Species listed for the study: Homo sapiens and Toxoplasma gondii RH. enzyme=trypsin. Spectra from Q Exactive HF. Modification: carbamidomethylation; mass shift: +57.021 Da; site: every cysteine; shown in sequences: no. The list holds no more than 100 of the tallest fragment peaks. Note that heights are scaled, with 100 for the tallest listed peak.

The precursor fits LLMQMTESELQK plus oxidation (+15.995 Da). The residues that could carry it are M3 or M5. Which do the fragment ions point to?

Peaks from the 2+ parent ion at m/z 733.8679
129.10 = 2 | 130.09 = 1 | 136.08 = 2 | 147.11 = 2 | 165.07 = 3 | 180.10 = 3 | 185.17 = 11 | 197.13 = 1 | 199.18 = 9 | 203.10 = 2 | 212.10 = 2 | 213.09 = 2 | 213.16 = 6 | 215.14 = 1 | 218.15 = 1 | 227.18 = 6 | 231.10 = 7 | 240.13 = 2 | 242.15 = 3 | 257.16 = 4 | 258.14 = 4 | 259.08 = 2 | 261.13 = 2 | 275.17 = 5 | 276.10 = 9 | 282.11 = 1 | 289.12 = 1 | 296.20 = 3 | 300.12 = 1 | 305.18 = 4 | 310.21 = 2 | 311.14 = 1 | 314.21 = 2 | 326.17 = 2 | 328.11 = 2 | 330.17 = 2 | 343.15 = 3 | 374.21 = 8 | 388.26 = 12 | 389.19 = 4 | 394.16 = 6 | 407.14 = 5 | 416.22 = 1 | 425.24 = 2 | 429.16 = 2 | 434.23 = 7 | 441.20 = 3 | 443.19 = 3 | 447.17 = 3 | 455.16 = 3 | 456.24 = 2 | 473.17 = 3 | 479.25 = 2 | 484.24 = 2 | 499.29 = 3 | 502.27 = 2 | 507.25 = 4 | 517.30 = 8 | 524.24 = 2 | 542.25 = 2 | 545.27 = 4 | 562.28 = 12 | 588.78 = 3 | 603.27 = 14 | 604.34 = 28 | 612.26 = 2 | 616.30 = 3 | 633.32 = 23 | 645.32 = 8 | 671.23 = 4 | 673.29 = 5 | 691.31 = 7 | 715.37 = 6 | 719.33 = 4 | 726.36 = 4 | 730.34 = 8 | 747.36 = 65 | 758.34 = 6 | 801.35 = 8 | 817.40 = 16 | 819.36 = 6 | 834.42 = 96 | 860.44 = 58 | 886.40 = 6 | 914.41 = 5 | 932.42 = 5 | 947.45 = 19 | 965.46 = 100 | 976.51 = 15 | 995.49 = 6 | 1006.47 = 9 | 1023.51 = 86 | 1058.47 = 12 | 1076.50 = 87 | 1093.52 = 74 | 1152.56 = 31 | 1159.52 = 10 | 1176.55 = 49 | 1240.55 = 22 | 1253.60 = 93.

The modification is on M3: LLM(ox)QMTESELQK. When tested against b3+ at 374.21, y8+ at 965.46 and y9+ at 1093.52, the placement at M3 holds and the placement at M5 does not.

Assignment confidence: 99%
Ion assignments: 129.10 -> y1-H2O+, 130.09 -> y1-NH3+, 147.11 -> y1+, 199.18 -> a2+, 203.10 -> internal TE-CO, 213.09 -> internal TE-H2O, 227.18 -> b2+, 231.10 -> internal TE, 242.15 -> internal LQ, 257.16 -> y2-H2O+, 258.14 -> y2-NH3+, 261.13 -> internal LM(ox), 275.17 -> y2+, 276.10 -> internal M(ox)Q, 310.21 -> b3-CH4SO+, 330.17 -> internal SEL, 374.21 -> b3+, 388.26 -> y3+, 389.19 -> internal LM(ox)Q, 407.14 -> internal M(ox)QM, 447.17 -> internal TESE, 499.29 -> y4-H2O+, 502.27 -> b4+, 517.30 -> y4+, 604.34 -> y5+, 612.26 -> y10-NH3++, 715.37 -> y6-H2O+, 817.40 -> y7-NH3+, 834.42 -> y7+, 932.42 -> b8-H2O+, 947.45 -> y8-H2O+, 965.46 -> y8+, 1076.50 -> y9-NH3+, 1093.52 -> y9+, 1240.55 -> y10+
Probably co-isolated: VITEYLNAQESAK (2+), giving 213.16 -> b2+, 218.15 -> y2+, 305.18 -> y3+, 314.21 -> b3+, 434.23 -> y4+, 562.28 -> y5+, 633.32 -> y6+, 747.36 -> y7+, 860.44 -> y8+, 1023.51 -> y9+, 1152.56 -> y10+, 1253.60 -> y11+